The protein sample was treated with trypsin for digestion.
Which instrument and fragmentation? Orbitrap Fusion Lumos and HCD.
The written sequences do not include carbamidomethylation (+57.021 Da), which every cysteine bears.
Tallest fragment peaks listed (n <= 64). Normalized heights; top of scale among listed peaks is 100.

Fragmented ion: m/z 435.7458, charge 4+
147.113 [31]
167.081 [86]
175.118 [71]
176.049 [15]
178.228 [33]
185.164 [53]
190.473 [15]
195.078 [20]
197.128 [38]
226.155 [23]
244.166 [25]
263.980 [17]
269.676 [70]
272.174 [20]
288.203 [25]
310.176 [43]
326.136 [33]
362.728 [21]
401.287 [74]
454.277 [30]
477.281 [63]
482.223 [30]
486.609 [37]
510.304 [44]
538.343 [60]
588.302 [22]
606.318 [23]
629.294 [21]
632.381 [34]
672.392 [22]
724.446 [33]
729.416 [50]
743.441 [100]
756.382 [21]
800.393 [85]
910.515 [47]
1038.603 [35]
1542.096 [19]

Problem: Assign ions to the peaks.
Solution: {"y1": 175.12, "y2": 288.20, "y3": 401.29, "y4": 538.34, "y4 2+": 269.68, "y6": 724.45, "y6 2+": 362.73, "y8": 910.52, "y9": 1038.60, "y11 2+": 632.38, "y12 3+": 454.28, "y12-NH3 2+": 672.39, "a2": 185.16}

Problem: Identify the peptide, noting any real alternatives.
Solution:
- LVS[Phospho]PPKKADSVHLIR (secure)